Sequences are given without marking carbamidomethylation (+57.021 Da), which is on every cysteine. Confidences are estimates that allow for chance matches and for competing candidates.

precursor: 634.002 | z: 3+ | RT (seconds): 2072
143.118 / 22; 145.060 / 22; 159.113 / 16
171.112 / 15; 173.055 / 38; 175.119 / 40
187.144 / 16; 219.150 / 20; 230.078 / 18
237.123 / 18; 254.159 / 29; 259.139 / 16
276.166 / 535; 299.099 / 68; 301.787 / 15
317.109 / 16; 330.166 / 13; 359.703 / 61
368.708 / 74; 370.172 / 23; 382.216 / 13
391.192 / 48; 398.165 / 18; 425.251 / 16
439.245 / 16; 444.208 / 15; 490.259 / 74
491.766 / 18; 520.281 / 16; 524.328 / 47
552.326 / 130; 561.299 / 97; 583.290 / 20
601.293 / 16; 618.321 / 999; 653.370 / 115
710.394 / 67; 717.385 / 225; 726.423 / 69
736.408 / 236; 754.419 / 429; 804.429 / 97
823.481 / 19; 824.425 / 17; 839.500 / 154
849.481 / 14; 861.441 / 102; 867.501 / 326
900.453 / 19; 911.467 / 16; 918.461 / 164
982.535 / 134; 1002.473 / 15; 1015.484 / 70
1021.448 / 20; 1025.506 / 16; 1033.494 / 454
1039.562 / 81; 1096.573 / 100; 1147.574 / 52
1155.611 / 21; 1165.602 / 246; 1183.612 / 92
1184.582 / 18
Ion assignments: y1 (175.12); y2 (276.17); y3 (391.19); y4 (490.26); y5 (561.30); y6 (618.32); y7 (717.39); y8 (804.43); y9 (861.44); y10 (918.46); y11 (1033.49); b2 (254.16); b3 (382.22); b4 (439.25); b5 (552.33); b6 (653.37); b7 (754.42); b8 (867.50); b9 (982.54); b9 2+ (491.77); b10 (1039.56); b10 2+ (520.28); b11 (1096.57); b12 (1183.61); y2-NH3 (259.14); y4-NH3 2+ (237.12); y6-NH3 (601.29); y10-H2O (900.45); y11-H2O (1015.48); b7-H2O (736.41); b7-H2O 2+ (368.71); b8-H2O (849.48); b8-H2O 2+ (425.25); b12-H2O (1165.60); a5 (524.33); a7 (726.42); a12 (1155.61); internal GI-CO (143.12); internal GS (145.06); internal GI (171.11); internal N(deam)G (173.06); internal N(deam)GG (230.08); internal N(deam)GGS (317.11); internal TIN(deam) (330.17)
Match: RPQGITTIN(deam)GGSVGAVDTR, confident, 99%
Mods: deamidation on N9; Elemental formula: C78H134N26O29; Theoretical neutral mass: 1898.9810 Da; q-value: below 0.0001; Taxon: Sordaria macrospora

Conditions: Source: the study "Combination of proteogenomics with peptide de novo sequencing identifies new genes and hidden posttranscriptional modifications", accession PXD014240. This one is from Sordaria macrospora. Conditions of this sample: strain: R19027 (wild type); genotype: wild type; genome: PRJNA391581; material: mycelium; time: 7 days; medium: BMM liquid medium; method: trypsin digestion, pH 8. Protein cleavage by trypsin.